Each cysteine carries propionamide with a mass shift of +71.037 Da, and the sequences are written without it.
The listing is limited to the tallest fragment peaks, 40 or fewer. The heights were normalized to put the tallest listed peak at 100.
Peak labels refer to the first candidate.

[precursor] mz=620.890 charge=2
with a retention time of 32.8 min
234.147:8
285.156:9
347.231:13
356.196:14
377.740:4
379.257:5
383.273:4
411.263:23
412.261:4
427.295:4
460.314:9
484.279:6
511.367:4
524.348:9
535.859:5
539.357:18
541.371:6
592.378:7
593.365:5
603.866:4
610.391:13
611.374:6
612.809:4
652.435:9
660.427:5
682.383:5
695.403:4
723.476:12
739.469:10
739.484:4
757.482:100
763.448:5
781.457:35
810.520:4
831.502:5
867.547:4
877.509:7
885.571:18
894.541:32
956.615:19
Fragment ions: 234.15 = y2, 285.16 = b3, 347.23 = y3, 356.20 = b4, 411.26 = PTVI internal, 427.30 = TVII internal, 460.31 = y4, 484.28 = b5, 524.35 = PTVII internal, 541.37 = y5-H2O, 592.38 = y11 2+, 611.37 = PTVIIS internal, 660.43 = y6, 682.38 = b7, 739.47 = y7-H2O, 757.48 = y7, 763.45 = b8-H2O, 781.46 = b8, 877.51 = b9-NH3, 885.57 = y8, 894.54 = b9, 956.62 = y9
Ranked matches:
1. GNLAKPTVIISK	near certain, 99%
Mods: none; Molecular formula: C56H101N15O16; Explained intensity: 75%; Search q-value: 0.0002; Species: Homo sapiens; Stretches of unproven order: N2-L3, S11-K12

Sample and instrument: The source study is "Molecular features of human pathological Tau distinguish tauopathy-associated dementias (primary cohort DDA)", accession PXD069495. Organism(s): Homo sapiens. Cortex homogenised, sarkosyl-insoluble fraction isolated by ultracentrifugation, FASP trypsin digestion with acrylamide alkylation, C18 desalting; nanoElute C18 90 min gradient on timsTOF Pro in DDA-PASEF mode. Conditions of this sample: material: cerebral cortex; clinical group: Alzheimer disease; extract: sarkosyl-insoluble fraction. Proteins were cut into peptides with trypsin. The spectra were recorded on timsTOF Pro.